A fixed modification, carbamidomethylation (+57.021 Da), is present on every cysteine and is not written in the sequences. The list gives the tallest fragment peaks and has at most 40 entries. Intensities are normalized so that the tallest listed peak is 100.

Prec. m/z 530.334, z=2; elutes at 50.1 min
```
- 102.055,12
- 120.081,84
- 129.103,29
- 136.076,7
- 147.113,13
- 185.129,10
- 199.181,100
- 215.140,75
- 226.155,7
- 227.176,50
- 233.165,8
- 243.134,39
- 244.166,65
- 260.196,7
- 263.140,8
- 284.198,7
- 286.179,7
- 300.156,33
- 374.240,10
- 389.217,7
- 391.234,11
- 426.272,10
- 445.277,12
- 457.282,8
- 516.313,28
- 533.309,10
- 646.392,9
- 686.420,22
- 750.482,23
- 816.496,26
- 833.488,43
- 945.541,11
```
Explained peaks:
- y1, 147.113
- y2, 260.196
- y4, 445.277
- y5, 516.313
- y8, 833.488
- b2, 227.176
- b3, 374.240
- b7, 686.420
- y1-H2O, 129.103
- a2, 199.181
- int. IA, 185.129
- int. FGIA, 389.217
- F immonium, 120.081
Rank 1: ILFGIAANLK - almost certain, 99%
Modifications: none
Elemental formula: C51H86N12O12
Theoretical neutral mass: 1058.6488 Da
Matched intensity: 53%
Backbone bonds with an ion: 7 of 9
Observed mass: 1058.653 Da

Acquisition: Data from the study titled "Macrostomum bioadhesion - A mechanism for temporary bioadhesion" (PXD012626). Organism of origin: Macrostomum lignano. The proteins were cleaved with trypsin. MS instrument: Q Exactive | fragmentation: HCD.